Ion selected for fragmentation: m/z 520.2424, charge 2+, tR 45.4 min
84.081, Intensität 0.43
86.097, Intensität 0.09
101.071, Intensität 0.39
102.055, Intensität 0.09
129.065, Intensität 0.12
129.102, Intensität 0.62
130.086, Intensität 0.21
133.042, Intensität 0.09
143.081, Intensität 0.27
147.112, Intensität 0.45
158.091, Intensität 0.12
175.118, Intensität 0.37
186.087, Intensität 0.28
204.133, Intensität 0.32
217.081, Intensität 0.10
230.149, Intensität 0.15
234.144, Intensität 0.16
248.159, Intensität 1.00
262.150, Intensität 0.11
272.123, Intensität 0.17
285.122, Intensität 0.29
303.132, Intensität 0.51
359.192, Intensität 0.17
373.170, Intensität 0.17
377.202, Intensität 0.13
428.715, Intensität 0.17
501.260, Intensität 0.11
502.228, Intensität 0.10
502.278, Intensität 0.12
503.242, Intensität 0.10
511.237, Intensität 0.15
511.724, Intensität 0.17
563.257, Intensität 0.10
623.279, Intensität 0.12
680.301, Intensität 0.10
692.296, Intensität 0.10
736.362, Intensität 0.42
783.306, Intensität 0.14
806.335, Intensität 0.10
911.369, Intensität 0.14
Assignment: RNYEENSK (confidence 99%)
Modified residues: none | Molecular formula: C42H66N14O17 | Theoretical neutral mass: 1038.4730 Da | Error: -2.7 ppm | Share of listed intensity explained: 29% | Cleavages seen: 4 of 7 | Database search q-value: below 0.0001 | Order not fixed by the main ion series: R1-E4
Peaks accounted for:
84.081, Intensität 0.43 "immonium K-NH3"
86.097, Intensität 0.09 "?"
101.071, Intensität 0.39 "?"
102.055, Intensität 0.09 "immonium E"
129.065, Intensität 0.12 "?"
129.102, Intensität 0.62 "y1-H2O"
130.086, Intensität 0.21 "y1-NH3"
133.042, Intensität 0.09 "?"
143.081, Intensität 0.27 "?"
147.112, Intensität 0.45 "y1"
158.091, Intensität 0.12 "?"
175.118, Intensität 0.37 "?"
186.087, Intensität 0.28 "?"
204.133, Intensität 0.32 "?"
217.081, Intensität 0.10 "?"
230.149, Intensität 0.15 "?"
234.144, Intensität 0.16 "y2"
248.159, Intensität 1.00 "?"
262.150, Intensität 0.11 "?"
272.123, Intensität 0.17 "?"
285.122, Intensität 0.29 "?"
303.132, Intensität 0.51 "?"
359.192, Intensität 0.17 "?"
373.170, Intensität 0.17 "?"
377.202, Intensität 0.13 "?"
428.715, Intensität 0.17 "?"
501.260, Intensität 0.11 "?"
502.228, Intensität 0.10 "?"
502.278, Intensität 0.12 "?"
503.242, Intensität 0.10 "?"
511.237, Intensität 0.15 "parent-H2O^2"
511.724, Intensität 0.17 "parent-NH3^2"
563.257, Intensität 0.10 "b4"
623.279, Intensität 0.12 "?"
680.301, Intensität 0.10 "?"
692.296, Intensität 0.10 "b5"
736.362, Intensität 0.42 "?"
783.306, Intensität 0.14 "?"
806.335, Intensität 0.10 "b6"
911.369, Intensität 0.14 "?"

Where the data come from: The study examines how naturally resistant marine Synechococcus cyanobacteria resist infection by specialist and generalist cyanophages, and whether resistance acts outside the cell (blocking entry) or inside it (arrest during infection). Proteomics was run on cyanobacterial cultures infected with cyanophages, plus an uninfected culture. The sample: organism: Synechococcus; treatment: cyanophage infection. enzyme=trypsin. Instrument: Q Exactive, HCD.